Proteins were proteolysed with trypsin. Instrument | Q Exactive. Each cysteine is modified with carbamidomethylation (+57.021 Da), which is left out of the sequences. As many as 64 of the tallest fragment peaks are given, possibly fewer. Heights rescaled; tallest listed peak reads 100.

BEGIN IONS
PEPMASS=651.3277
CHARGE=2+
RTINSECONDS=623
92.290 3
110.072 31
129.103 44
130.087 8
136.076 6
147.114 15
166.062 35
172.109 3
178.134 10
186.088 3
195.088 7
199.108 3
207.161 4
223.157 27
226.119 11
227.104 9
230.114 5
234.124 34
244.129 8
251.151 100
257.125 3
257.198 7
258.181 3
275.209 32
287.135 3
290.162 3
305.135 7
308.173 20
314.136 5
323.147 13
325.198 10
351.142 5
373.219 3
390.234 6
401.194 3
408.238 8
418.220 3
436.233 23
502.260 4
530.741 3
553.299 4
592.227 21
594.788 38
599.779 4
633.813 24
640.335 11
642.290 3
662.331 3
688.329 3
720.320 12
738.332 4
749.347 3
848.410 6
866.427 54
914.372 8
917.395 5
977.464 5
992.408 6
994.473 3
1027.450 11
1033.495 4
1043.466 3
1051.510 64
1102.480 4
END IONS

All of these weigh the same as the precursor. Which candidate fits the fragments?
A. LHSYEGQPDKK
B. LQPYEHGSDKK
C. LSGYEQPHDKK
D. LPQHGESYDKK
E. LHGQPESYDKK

E, that is, LHGQPESYDKK. b and y ions matched: 8 for A, 6 for B, 5 for C, 9 for D and 13 for E.

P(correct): 0.99
Assigned peaks:
110.07,imm(H)
129.10,y1-H2O
130.09,y1-NH3
136.08,imm(Y)
147.11,y1
186.09,int(GQ)
195.09,int(HG)
199.11,int(PE-CO)
223.16,a2
226.12,int(QP)
227.10,int(PE)
244.13,int(DK)
251.15,b2
257.20,y2-H2O
258.18,y2-NH3
275.21,y2
290.16,b3-H2O
308.17,b3
314.14,int(PES)
323.15,int(HGQ)
390.23,y3
408.24,a4
418.22,b4-H2O
436.23,b4
553.30,y4
592.23,int(PESYD)
594.79,y10(2+)
640.34,y5
662.33,b6
720.32,int(PESYDK)
848.41,y7-H2O
866.43,y7
977.46,y8-NH3
1027.45,b9
1033.50,y9-H2O
1051.51,y9